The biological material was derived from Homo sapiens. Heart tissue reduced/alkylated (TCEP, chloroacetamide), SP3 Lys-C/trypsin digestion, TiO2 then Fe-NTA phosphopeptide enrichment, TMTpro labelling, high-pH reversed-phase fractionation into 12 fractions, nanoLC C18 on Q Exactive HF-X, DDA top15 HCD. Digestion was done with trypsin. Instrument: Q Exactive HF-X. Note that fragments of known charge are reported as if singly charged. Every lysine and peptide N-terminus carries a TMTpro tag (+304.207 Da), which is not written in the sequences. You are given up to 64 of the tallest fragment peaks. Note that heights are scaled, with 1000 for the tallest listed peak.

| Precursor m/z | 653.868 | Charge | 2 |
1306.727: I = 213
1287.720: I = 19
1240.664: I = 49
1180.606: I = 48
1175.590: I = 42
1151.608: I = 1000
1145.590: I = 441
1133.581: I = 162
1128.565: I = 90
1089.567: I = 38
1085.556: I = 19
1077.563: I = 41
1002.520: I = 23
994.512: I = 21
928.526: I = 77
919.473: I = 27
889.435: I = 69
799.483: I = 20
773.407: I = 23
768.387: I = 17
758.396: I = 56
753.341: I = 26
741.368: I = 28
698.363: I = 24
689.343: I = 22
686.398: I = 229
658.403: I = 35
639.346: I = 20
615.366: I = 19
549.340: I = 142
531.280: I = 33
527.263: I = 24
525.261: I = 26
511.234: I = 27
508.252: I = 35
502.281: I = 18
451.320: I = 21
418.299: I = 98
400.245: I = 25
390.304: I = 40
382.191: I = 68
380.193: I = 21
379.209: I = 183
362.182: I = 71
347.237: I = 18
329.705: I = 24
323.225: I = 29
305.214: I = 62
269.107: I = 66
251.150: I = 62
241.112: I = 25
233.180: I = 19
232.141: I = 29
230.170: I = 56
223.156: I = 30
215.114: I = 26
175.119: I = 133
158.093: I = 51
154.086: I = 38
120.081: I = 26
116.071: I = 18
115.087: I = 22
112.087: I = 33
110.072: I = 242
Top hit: LMHLEFGR
Probability correct: 0.99
Runners-up: n/a
Mods: only the fixed ones | Elemental formula: C53[13C]7H96N14[15N]2O14S | Calculated mass: 1305.7188 Da | Matched intensity: 44% | Backbone bonds with an ion: 7 of 7 | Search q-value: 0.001 | Source protein: Collagen alpha-3(VI) chain (COL6A3, P12111) | Observed mass: 1305.721 Da | Order taken from the database: none
Fragment annotation:
1306.727: I = 213 = p
1287.720: I = 19 = n/a
1240.664: I = 49 = n/a
1180.606: I = 48 = n/a
1175.590: I = 42 = n/a
1151.608: I = 1000 = n/a
1145.590: I = 441 = n/a
1133.581: I = 162 = n/a
1128.565: I = 90 = n/a
1089.567: I = 38 = n/a
1085.556: I = 19 = n/a
1077.563: I = 41 = n/a
1002.520: I = 23 = n/a
994.512: I = 21 = n/a
928.526: I = 77 = b5
919.473: I = 27 = n/a
889.435: I = 69 = y7
799.483: I = 20 = b4
773.407: I = 23 = n/a
768.387: I = 17 = n/a
758.396: I = 56 = y6
753.341: I = 26 = n/a
741.368: I = 28 = y6-NH3
698.363: I = 24 = n/a
689.343: I = 22 = n/a
686.398: I = 229 = b3
658.403: I = 35 = a3
639.346: I = 20 = n/a
615.366: I = 19 = n/a
549.340: I = 142 = b2
531.280: I = 33 = n/a
527.263: I = 24 = internal HLEF
525.261: I = 26 = n/a
511.234: I = 27 = internal MHLE
508.252: I = 35 = y4
502.281: I = 18 = n/a
451.320: I = 21 = n/a
418.299: I = 98 = b1
400.245: I = 25 = b4 2+
390.304: I = 40 = a1
382.191: I = 68 = internal MHL
380.193: I = 21 = internal HLE
379.209: I = 183 = y3
362.182: I = 71 = y3-NH3
347.237: I = 18 = n/a
329.705: I = 24 = n/a
323.225: I = 29 = n/a
305.214: I = 62 = tag ion
269.107: I = 66 = n/a
251.150: I = 62 = n/a
241.112: I = 25 = n/a
233.180: I = 19 = n/a
232.141: I = 29 = y2
230.170: I = 56 = n/a
223.156: I = 30 = n/a
215.114: I = 26 = y2-NH3
175.119: I = 133 = y1
158.093: I = 51 = y1-NH3
154.086: I = 38 = n/a
120.081: I = 26 = Imm-F
116.071: I = 18 = n/a
115.087: I = 22 = n/a
112.087: I = 33 = Imm-R-NH3
110.072: I = 242 = Imm-H